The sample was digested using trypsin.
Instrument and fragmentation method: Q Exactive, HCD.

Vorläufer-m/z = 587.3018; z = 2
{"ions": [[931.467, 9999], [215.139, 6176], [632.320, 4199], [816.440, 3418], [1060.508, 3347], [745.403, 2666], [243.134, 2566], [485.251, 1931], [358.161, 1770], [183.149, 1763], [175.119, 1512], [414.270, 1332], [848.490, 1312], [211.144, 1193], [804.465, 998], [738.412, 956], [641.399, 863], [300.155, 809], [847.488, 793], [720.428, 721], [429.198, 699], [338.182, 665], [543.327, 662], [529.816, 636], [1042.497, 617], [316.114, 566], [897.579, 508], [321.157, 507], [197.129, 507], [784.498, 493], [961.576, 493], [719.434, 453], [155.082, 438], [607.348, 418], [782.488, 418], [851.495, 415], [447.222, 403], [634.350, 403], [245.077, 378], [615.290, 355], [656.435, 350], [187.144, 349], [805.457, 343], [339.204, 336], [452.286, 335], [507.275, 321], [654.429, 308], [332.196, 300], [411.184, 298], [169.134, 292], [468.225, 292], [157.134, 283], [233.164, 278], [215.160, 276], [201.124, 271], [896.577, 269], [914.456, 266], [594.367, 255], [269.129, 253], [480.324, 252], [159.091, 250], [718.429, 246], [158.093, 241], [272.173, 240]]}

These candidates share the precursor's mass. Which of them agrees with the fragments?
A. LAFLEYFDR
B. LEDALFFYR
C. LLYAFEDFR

B, LEDALFFYR. b and y ions with a match: 3 for A, 11 for B and 2 for C.

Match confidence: 99%
Interpreted peaks: y7 = 931.467 | a2 = 215.139 | y4 = 632.320 | y6 = 816.440 | y8 = 1060.508 | y5 = 745.403 | b2 = 243.134 | y3 = 485.251 | b3 = 358.161 | y1 = 175.119 | int. DAL = 300.155 | b4 = 429.198 | y2 = 338.182 | y8-H2O = 1042.497 | int. EDA = 316.114 | y2-NH3 = 321.157 | int. DALF = 447.222 | int. ED = 245.077 | y4-NH3 = 615.290 | int. ALF = 332.196 | b4-H2O = 411.184 | y3-NH3 = 468.225 | y1-NH3 = 158.093